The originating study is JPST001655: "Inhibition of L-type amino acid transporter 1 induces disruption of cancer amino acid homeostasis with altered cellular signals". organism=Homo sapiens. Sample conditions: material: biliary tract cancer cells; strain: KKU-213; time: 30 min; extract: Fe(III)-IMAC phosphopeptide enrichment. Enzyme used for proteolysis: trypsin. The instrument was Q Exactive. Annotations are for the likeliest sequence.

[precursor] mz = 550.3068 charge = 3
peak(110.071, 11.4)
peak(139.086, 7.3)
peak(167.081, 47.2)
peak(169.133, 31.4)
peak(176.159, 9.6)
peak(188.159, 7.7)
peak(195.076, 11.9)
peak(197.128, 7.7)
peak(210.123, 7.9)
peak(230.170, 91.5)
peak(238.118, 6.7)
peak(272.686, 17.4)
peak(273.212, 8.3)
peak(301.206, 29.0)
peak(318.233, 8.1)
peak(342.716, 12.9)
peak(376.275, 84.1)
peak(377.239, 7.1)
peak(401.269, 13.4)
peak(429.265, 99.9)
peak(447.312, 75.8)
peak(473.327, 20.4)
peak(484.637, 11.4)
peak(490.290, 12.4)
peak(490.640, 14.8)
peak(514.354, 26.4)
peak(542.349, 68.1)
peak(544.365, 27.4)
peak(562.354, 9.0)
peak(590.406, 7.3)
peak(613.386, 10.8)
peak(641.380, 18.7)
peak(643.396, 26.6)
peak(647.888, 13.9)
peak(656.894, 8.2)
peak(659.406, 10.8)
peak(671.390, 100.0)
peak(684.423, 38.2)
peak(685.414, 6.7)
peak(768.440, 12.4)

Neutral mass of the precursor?
1647.899 Da. Working: subtract the proton mass 1.00728 from the m/z, then multiply by 3.

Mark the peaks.
376.28 y1 | 447.31 y2 | 544.37 y3 | 272.69 y3^2 | 301.21 b1 | 429.27 b2 | 542.35 b3 | 671.39 b4 | 768.44 b5 | 613.39 y4-98 | 684.42 y5-98 | 342.72 y5-98^2 | 273.21 a1 | 401.27 a2 | 514.35 a3 | 643.40 a4 | 169.13 int. PV-28 | 197.13 int. PV | 230.17 tag ion

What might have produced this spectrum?
(+229.16)-AQLEPVAS(+79.97)PAK(+229.16) (99%)

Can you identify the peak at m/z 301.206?
What appears at m/z 301.206 is b1, namely the first residue (A), charge 1+.

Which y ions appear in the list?
y1, y2 and y3.